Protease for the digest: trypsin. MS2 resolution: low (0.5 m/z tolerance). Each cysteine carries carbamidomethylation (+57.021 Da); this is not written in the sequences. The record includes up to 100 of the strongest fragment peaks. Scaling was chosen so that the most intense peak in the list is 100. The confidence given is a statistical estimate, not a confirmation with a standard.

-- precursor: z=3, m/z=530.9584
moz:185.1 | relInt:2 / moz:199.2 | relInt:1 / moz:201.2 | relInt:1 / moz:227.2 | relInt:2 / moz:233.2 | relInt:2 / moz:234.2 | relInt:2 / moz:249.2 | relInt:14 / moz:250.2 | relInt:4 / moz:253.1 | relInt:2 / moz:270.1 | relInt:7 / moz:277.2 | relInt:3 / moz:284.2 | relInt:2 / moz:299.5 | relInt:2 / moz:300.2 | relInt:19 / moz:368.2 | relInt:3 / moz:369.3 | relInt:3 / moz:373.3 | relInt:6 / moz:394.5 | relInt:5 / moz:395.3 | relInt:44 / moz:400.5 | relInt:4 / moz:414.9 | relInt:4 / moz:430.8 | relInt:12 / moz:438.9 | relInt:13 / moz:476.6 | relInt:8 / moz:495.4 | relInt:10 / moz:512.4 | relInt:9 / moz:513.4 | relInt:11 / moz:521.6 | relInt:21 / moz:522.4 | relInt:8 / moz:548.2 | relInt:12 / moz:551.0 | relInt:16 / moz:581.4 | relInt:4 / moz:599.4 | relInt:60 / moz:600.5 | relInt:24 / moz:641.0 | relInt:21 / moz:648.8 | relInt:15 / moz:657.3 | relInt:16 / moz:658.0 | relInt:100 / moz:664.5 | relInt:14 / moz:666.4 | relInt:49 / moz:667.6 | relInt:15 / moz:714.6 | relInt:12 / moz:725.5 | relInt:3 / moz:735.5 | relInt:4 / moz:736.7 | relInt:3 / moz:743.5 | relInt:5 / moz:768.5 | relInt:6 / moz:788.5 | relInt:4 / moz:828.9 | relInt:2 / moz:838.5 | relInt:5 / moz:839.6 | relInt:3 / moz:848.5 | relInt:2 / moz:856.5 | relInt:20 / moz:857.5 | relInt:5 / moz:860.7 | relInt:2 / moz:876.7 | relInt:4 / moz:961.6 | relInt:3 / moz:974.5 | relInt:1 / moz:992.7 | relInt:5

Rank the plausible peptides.
YIDHTLLK(+8)PESTR(+10)
Certainty: confident
Next best: none

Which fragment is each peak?
y1: 185.1
y3: 373.3
y5: 599.4
y5²⁺: 300.2
y6: 735.5
y6²⁺: 368.2
y7: 848.5
y8: 961.6
y11²⁺: 658.0
y11³⁺: 438.9
y12²⁺: 714.6
b2: 277.2
b6: 743.5
b7: 856.5
b8: 992.7
y5-H2O: 581.4
y11-H2O²⁺: 648.8
b7-H2O: 838.5
a2: 249.2
b7-H2O 13C: 839.6
b7 13C: 857.5

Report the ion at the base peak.
That peak, m/z 658.0, is y11²⁺: the last 11 residues (DHTLLKPESTR), charge 2+.

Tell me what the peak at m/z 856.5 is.
What appears at m/z 856.5 is b7, namely the first 7 residues (YIDHTLL), charge 1+.

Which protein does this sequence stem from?
Deoxyribose-phosphate aldolase 1 (deoC1, P61108), residues 6 to 18.

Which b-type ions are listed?
b2, b6, b7 and b8.